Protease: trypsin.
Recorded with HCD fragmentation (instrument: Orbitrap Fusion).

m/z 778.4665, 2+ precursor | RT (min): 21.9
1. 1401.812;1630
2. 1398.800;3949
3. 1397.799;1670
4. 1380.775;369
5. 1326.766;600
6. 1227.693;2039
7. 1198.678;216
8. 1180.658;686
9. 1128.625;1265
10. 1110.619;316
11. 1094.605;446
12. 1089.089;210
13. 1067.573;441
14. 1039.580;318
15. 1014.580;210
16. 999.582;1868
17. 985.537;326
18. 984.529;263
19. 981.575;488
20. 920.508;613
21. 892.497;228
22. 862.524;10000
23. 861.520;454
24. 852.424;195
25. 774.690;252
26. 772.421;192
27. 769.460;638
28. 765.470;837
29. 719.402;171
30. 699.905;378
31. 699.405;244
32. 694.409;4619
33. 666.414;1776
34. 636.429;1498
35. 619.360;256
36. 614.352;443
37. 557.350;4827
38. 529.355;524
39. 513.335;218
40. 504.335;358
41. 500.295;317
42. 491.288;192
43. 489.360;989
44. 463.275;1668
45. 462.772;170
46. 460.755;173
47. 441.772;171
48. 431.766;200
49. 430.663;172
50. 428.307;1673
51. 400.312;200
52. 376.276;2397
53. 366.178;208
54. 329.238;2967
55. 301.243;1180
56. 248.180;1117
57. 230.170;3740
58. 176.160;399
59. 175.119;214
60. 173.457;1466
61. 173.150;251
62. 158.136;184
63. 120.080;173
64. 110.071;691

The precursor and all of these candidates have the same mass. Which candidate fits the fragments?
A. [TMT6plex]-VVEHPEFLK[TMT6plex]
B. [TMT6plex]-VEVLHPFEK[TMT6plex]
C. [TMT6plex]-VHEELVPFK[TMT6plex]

[TMT6plex]-VVEHPEFLK[TMT6plex], labeled A. Tally of matched b and y ions: 19 for A, 8 for B and 5 for C.

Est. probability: 0.99
Peak labels: 110.071 [immonium H] | 120.080 [immonium F] | 230.170 [whole tag] | 301.243 [a1] | 329.238 [b1] | 366.178 [int(VEH)] | 376.276 [y1] | 400.312 [a2] | 428.307 [b2] | 431.766 [y5^2+] | 460.755 [b6^2+] | 489.360 [y2] | 491.288 [y6-H2O^2+] | 500.295 [y6^2+] | 529.355 [a3] | 557.350 [b3] | 614.352 [y8^2+] | 636.429 [y3] | 666.414 [a4] | 694.409 [b4] | 765.470 [y4] | 769.460 [precursor-H2O^2+] | 862.524 [y5] | 920.508 [b6] | 981.575 [y6-H2O] | 999.582 [y6] | 1039.580 [a7] | 1067.573 [b7] | 1110.619 [y7-H2O] | 1128.625 [y7] | 1180.658 [b8] | 1227.693 [y8]